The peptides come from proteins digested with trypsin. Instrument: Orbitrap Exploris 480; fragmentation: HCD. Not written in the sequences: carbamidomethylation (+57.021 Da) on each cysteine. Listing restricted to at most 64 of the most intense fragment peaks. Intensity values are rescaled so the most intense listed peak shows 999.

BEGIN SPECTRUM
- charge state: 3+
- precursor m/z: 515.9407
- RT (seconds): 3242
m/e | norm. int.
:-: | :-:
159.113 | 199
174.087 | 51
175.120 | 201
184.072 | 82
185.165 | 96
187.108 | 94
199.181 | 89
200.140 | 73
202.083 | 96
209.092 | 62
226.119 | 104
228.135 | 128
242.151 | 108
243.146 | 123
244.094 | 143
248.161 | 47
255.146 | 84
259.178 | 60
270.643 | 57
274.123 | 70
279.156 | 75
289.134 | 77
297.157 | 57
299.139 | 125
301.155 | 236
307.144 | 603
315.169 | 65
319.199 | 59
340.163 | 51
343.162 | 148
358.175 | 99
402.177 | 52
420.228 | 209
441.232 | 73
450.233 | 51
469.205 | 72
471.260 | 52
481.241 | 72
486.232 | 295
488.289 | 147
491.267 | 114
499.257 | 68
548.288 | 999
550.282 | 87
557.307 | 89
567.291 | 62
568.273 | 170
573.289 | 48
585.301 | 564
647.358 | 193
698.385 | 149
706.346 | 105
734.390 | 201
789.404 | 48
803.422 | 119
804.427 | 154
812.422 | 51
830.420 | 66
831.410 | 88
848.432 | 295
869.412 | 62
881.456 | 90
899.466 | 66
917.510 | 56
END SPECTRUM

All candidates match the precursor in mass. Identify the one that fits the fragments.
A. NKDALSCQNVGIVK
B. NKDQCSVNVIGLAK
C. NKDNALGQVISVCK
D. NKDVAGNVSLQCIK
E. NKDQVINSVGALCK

E: NKDQVINSVGALCK.

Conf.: 99%
Explained peaks: int. SV-CO at 159.113, int. NS-CO at 174.087, int. NS-H2O at 184.072, int. SV at 187.108, int. QV-CO at 200.140, int. NS at 202.083, b2-NH3 at 226.119, int. QV at 228.135, int. GAL at 242.151, b2 at 243.146, int. DQ at 244.094, int. LC at 274.123, y2-H2O at 289.134, int. INS-H2O at 297.157, y2 at 307.144, int. INS at 315.169, b3-H2O at 340.163, int. DQV at 343.162, b3 at 358.175, y3 at 420.228, b8-H2O^2+ at 441.232, b8^2+ at 450.233, b4-NH3 at 469.205, int. KDQV at 471.260, b4 at 486.232, y4 at 491.267, y5 at 548.288, a5 at 557.307, b5-H2O at 567.291, b5-NH3 at 568.273, b5 at 585.301, y6 at 647.358, b6 at 698.385, y7 at 734.390, b7 at 812.422, y8-H2O at 830.420, y8-NH3 at 831.410, y8 at 848.432, b8-H2O at 881.456, b8 at 899.466